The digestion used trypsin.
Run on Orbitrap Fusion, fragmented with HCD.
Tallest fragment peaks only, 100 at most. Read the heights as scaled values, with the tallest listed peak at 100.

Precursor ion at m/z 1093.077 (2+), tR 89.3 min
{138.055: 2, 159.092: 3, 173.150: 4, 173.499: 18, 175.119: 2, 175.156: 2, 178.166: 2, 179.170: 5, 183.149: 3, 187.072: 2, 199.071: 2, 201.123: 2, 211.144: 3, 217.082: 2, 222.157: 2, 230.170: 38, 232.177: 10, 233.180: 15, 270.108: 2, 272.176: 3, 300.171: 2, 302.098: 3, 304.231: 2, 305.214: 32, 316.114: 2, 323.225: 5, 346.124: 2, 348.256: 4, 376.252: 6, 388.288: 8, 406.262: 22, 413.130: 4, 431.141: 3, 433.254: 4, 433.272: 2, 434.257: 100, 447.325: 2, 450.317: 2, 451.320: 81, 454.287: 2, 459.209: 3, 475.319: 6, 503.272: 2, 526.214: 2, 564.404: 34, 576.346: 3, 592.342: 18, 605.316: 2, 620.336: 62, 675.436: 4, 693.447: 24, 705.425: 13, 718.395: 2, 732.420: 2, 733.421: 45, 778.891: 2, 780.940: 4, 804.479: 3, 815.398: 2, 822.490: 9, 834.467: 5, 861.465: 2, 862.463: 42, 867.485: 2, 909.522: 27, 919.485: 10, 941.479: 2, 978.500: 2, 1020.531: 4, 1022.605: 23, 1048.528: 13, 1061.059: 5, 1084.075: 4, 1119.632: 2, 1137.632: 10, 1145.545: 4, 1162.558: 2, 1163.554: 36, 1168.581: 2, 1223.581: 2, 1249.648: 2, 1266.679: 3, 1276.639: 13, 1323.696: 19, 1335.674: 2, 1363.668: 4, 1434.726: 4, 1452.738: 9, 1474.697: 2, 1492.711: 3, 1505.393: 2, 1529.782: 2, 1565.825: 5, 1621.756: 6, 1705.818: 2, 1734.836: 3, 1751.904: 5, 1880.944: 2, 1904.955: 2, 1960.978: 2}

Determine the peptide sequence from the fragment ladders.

Precursor record: m/z 1093.077 | charge 2+ | neutral mass 2184.139 Da.

y ladder, starting at 19.018 for water plus a proton, read from the C-terminus:
y1 451.320: +432.302 = K(+304.21)
y2 564.404: +113.084 = L/I
y3 693.447: +129.043 = E
y4 822.490: +129.043 = E
y5 909.522: +87.032 = S
y6 1022.605: +113.083 = L/I
y7 1137.632: +115.027 = D
y8 1266.679: +129.047 = E
y9 1323.696: +57.017 = G
y10 1452.738: +129.042 = E
y11 1565.825: +113.087 = L/I
y12 1751.904: +186.079 = W
What remains between the final y ion and the whole peptide (MH+)? 433.24 = E with the terminal +304.21

Here is the b series, read from the N-terminus and starting from a proton (1.007):
b1 434.257: +433.250 = E with the terminal +304.21
b2 620.336: +186.079 = W
b3 733.421: +113.085 = L/I
b4 862.463: +129.042 = E
b5 919.485: +57.022 = G
b6 1048.528: +129.043 = E
b7 1163.554: +115.026 = D
b8 1276.639: +113.085 = L/I
b9 1363.668: +87.029 = S
b10 1492.711: +129.043 = E
b11 1621.756: +129.045 = E
b12 1734.836: +113.080 = L/I
From the final b ion to the full peptide (MH+, water subtracted): 432.30 = K(+304.21)

The matching sequence is [TMTpro]-EWLEGEDLSEELK[TMTpro], which has a calculated mass of 2184.145 Da. These steps cannot tell L from I.

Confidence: 99%
Marked peaks:
| m/z | ion |
|---|---|
| 159.092 | imm(W) |
| 187.072 | EG internal |
| 199.071 | SE-H2O internal |
| 201.123 | LS internal |
| 217.082 | SE internal |
| 272.176 | WL-CO internal |
| 300.171 | WL internal |
| 302.098 | GED internal |
| 305.214 | whole tag |
| 316.114 | EGE internal |
| 346.124 | SEE internal |
| 406.262 | a1+ |
| 431.141 | EGED internal |
| 434.257 | b1+ |
| 451.320 | y1+ |
| 459.209 | LSEE internal |
| 564.404 | y2+ |
| 592.342 | a2+ |
| 620.336 | b2+ |
| 675.436 | y3-H2O+ |
| 693.447 | y3+ |
| 705.425 | a3+ |
| 733.421 | b3+ |
| 804.479 | y4-H2O+ |
| 822.490 | y4+ |
| 834.467 | a4+ |
| 862.463 | b4+ |
| 909.522 | y5+ |
| 919.485 | b5+ |
| 1020.531 | a6+ |
| 1022.605 | y6+ |
| 1048.528 | b6+ |
| 1084.075 | precursor-H2O++ |
| 1119.632 | y7-H2O+ |
| 1137.632 | y7+ |
| 1145.545 | b7-H2O+ |
| 1163.554 | b7+ |
| 1249.648 | y8-NH3+ |
| 1266.679 | y8+ |
| 1276.639 | b8+ |
| 1323.696 | y9+ |
| 1335.674 | a9+ |
| 1363.668 | b9+ |
| 1434.726 | y10-H2O+ |
| 1452.738 | y10+ |
| 1474.697 | b10-H2O+ |
| 1492.711 | b10+ |
| 1565.825 | y11+ |
| 1621.756 | b11+ |
| 1734.836 | b12+ |
| 1751.904 | y12+ |